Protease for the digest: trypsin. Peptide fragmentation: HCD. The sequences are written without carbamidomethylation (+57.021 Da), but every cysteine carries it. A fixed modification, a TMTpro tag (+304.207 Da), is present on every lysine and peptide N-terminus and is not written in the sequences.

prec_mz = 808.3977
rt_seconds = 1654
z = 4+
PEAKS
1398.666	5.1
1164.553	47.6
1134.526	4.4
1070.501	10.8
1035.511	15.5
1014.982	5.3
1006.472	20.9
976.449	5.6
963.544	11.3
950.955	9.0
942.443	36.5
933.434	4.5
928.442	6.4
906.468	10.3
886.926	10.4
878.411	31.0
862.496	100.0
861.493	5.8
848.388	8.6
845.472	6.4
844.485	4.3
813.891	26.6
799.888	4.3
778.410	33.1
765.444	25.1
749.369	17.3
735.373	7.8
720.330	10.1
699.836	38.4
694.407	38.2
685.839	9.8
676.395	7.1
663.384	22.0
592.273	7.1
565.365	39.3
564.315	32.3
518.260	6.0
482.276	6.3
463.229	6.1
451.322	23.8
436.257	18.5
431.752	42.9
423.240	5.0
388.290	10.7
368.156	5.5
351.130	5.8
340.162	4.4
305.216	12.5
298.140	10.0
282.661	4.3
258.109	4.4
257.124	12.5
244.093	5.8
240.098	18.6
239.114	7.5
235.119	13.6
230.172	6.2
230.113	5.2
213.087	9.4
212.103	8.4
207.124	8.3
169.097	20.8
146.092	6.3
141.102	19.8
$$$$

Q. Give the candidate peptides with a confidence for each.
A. MQVDQEEPHVEEQQQQTPAENK [90%]

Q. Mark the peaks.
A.
* 451.32 = y1
* 565.37 = y2
* 694.41 = y3
* 765.44 = y4
* 862.50 = y5
* 431.75 = y5 2+
* 963.54 = y6
* 482.28 = y6 2+
* 436.26 = b1
* 564.32 = b2
* 663.38 = b3
* 778.41 = b4
* 906.47 = b5
* 1035.51 = b6
* 1164.55 = b7
* 1398.67 = b9
* 699.84 = b9 2+
* 749.37 = b10 2+
* 813.89 = b11 2+
* 878.41 = b12 2+
* 942.44 = b13 2+
* 1006.47 = b14 2+
* 1070.50 = b15 2+
* 1134.53 = b16 2+
* 676.40 = y3-H2O
* 844.49 = y5-H2O
* 845.47 = y5-NH3
* 423.24 = y5-NH3 2+
* 933.43 = b13-H2O 2+
* 141.10 = PA-CO internal
* 169.10 = PA internal
* 207.12 = PH-CO internal
* 212.10 = QT-H2O internal
* 230.11 = QT internal
* 235.12 = PH internal
* 240.10 = QE-H2O internal
* 244.09 = DQ internal
* 257.12 = QQ internal
* 258.11 = QE internal
* 298.14 = PAE internal
* 463.23 = EPHV internal
* 592.27 = PHVEE internal
* 720.33 = PHVEEQ internal
* 305.22 = cleaved tag

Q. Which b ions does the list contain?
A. b1, b2, b3, b4, b5, b6, b7, b9, b10, b11, b12, b13, b14, b15 and b16.

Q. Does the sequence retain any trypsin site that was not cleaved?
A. No.